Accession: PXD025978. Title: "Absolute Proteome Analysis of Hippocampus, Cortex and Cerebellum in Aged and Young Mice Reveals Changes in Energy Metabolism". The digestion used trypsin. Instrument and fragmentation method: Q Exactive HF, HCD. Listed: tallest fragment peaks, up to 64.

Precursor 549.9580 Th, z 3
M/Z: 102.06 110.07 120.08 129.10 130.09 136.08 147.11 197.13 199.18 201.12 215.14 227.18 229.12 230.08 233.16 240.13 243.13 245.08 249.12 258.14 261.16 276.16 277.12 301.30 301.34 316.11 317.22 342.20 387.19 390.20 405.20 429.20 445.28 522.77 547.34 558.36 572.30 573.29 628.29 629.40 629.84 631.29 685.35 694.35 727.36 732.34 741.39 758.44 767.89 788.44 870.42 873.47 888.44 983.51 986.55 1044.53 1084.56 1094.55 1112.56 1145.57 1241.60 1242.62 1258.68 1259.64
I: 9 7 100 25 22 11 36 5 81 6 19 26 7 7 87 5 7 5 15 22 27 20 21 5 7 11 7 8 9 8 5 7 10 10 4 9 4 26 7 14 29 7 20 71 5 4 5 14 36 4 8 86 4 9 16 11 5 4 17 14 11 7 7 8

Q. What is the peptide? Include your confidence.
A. LFELTGVRTPEEEK
Certainty: high, 99%

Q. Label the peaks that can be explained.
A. 102.06 = immonium E | 120.08 = immonium F | 129.10 = y1-H2O | 130.09 = y1-NH3 | 147.11 = y1 | 197.13 = internal LT-H2O | 215.14 = internal LT | 233.16 = a2 | 243.13 = internal EL | 249.12 = internal FE-CO | 258.14 = y2-H2O | 261.16 = b2 | 276.16 = y2 | 277.12 = internal FE | 387.19 = y3-H2O | 390.20 = b3 | 405.20 = y3 | 522.77 = y9²⁺ | 573.29 = y10²⁺ | 629.84 = y11²⁺ | 631.29 = y5 | 685.35 = y12-H2O²⁺ | 694.35 = y12²⁺ | 732.34 = y6 | 767.89 = y13²⁺ | 870.42 = y7-H2O | 888.44 = y7 | 1044.53 = y9 | 1145.57 = y10 | 1258.68 = y11
Likely co-fragmented peptide: LLDEAIQAVK/2 at m/z 550.32, with 227.18 = b2 | 317.22 = y3 | 342.20 = b3 | 445.28 = y4 | 558.36 = y5 | 629.40 = y6 | 758.44 = y7 | 873.47 = y8 | 986.55 = y9